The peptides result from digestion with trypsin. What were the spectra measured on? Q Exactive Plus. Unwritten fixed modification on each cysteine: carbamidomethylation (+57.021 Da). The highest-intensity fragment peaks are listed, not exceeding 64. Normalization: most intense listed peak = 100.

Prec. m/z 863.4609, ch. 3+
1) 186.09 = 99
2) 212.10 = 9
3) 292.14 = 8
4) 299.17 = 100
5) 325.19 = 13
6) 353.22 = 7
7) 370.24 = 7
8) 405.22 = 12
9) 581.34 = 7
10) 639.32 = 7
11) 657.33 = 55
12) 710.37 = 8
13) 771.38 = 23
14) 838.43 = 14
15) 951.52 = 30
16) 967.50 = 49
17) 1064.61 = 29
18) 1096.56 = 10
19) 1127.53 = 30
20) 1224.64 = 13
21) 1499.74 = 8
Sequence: GQLVPNLKQEQLICPVNPGHLSF [0.90]
Mods: only the fixed ones; Formula: C116H186N32O33S; Calculated monoisotopic mass: 2587.3581 Da; Error: +1.1 ppm; Intensity explained: 75%; Bonds covered: 6 of 22; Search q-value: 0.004; Peptide ends: one end was not made by the enzyme; Residues whose order the peaks leave open: G1-Q2, V4-I13, P15-V16, P18-F23
Peak annotations: b(3) at 299.17, b(2) at 186.09, y(6) at 657.33, y(9) at 967.50, y(10) at 1127.53, y(7) at 771.38, int(PNL) at 325.19, int(PN) at 212.10, int(PGH) at 292.14, int(LKQ) at 370.24, int(PNLKQ) at 581.34, y(6)-H2O at 639.32